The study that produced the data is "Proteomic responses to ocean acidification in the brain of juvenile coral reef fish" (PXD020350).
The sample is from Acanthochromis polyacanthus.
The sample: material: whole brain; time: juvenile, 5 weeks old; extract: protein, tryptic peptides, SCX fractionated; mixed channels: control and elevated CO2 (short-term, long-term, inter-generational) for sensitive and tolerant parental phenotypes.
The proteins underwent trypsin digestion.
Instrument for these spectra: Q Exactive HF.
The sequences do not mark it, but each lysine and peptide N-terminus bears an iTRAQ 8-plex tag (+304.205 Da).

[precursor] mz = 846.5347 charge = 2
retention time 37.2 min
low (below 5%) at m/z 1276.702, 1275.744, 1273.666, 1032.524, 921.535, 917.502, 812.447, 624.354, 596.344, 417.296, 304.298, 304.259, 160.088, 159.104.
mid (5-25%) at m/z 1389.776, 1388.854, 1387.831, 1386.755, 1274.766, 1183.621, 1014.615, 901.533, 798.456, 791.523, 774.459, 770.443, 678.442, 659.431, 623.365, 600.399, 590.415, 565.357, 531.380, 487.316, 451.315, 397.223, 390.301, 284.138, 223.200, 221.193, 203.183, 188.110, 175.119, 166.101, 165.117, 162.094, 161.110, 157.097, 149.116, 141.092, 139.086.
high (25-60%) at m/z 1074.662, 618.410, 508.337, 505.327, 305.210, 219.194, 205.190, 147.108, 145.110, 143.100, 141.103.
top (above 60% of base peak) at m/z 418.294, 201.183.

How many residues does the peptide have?
The peptide has 9 residues.

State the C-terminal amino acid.
K, that is, lysine.

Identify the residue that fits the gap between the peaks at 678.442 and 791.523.
With a residue mass of 113.084, leucine or isoleucine (L/I) matches the gap of 113.081.

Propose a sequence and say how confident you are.
#1 LSLPWLLNK (confident)

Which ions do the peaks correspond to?
tag ion	305.210
a1	390.301
int(LPW)	397.223
b1	418.294
y1	451.315
b2-H2O	487.316
b2	505.327
y2	565.357
a3	590.415
b3-H2O	600.399
b3	618.410
y3	678.442
y4	791.523
b5	901.533
b6	1014.615
y6	1074.662
y8	1274.766

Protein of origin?
Plexin-A1 (A0A3Q1G4R9), residues 379 to 387; the same sequence is also encoded elsewhere (other genes: 2).

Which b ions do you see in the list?
b1, b2, b3, b5 and b6.

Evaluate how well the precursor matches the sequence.
Taking 846.5370 as the calculated m/z, the error equals -2.8 ppm.

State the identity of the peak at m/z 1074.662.
The peak at m/z 1074.662 belongs to y6, i.e. the last 6 residues (PWLLNK), charge 1+.